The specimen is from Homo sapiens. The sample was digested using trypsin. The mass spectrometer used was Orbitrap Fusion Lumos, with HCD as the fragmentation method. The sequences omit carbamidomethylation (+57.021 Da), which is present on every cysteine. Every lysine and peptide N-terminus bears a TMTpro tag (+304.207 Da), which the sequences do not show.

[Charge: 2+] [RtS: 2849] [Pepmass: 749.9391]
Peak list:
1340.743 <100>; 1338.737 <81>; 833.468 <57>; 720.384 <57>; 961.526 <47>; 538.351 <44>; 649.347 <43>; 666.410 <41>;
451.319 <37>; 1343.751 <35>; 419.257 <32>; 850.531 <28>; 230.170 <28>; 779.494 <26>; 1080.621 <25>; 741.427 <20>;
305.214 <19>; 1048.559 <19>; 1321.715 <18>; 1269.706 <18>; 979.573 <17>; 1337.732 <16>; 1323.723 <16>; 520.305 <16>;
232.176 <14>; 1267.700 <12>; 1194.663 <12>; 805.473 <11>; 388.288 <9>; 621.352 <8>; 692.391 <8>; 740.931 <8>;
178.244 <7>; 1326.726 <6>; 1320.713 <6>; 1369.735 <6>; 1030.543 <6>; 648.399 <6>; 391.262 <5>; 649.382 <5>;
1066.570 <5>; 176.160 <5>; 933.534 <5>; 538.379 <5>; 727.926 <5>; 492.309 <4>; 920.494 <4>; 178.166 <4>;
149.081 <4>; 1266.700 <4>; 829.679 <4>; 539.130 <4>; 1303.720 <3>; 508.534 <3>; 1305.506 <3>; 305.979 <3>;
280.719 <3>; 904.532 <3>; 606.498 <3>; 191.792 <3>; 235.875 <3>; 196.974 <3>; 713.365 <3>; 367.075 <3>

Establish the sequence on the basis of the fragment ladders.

The precursor sits at m/z 749.9391 with charge 2+, so the neutral mass is 1497.864 Da.

y series from the C-terminal end, starting value H2O + H+ (19.018):
y1 451.319: +432.301 = K(+304.21)
y2 538.351: +87.032 = S
y3 666.410: +128.059 = Q
y4 779.494: +113.084 = L/I
y5 850.531: +71.037 = A
y6 979.573: +129.042 = E
y7 1080.621: +101.048 = T
Mass difference, last y ion to MH+: 418.25 = N with the terminal +304.21

b ions in order from the N-terminus, measured from a proton (1.007):
b1 419.257: +418.250 = N with the terminal +304.21
b2 520.305: +101.048 = T
b3 649.347: +129.042 = E
b4 720.384: +71.037 = A
b5 833.468: +113.084 = L/I
b6 961.526: +128.058 = Q
b7 1048.559: +87.033 = S
Delta (MH+ - H2O - last b): 432.30 = K(+304.21)

Matched to NTEALQSK, 1497.865 Da calc. These steps cannot tell L from I.

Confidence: almost certain
Fragment annotation: 305.214 (whole tag) | 391.262 (a1) | 419.257 (b1) | 451.319 (y1) | 492.309 (a2) | 520.305 (b2) | 538.351 (y2) | 621.352 (a3) | 648.399 (y3-H2O) | 649.347 (b3) | 649.382 (y3-NH3) | 666.410 (y3) | 692.391 (a4) | 720.384 (b4) | 740.931 (precursor-H2O²⁺) | 741.427 (precursor-NH3²⁺) | 779.494 (y4) | 805.473 (a5) | 833.468 (b5) | 850.531 (y5) | 933.534 (a6) | 961.526 (b6) | 979.573 (y6) | 1030.543 (b7-H2O) | 1048.559 (b7) | 1080.621 (y7)